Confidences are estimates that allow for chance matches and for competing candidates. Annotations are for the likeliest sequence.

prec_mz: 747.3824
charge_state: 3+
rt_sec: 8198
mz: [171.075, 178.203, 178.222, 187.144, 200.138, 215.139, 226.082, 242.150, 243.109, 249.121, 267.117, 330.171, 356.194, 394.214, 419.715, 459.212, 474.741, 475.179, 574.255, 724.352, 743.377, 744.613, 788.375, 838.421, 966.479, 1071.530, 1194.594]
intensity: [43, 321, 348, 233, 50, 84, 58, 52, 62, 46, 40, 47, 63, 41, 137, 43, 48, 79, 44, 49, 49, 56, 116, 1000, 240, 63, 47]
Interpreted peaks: y6 838.421 | y7 966.479 | a2 187.144 | y6^2 419.715 | b2 215.139 | internal IQN 356.194 | internal QN 243.109 | internal IQ 242.150 | internal FT 249.121 | b4 459.212
Peptide: TLDEFTVIQNLQPQYQFR
Assignment confidence: 90%
Also possible: none
Mods: none | Formula: C102H154N26O31 | Monoisotopic mass: 2239.1273 Da | Error: -0.9 ppm | Order not shown by the fragments: T1-L2, D3-E4, F5-L11, P13-R18

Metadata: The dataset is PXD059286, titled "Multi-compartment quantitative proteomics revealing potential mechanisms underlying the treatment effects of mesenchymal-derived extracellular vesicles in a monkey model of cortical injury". Sample: Macaca mulatta. The sample: material: depleted plasma; health: cortical injury of primary motor cortex; time: 14 days after injury (before second infusion). Proteins were cut into peptides with trypsin. Measured on Orbitrap Fusion Lumos (HCD).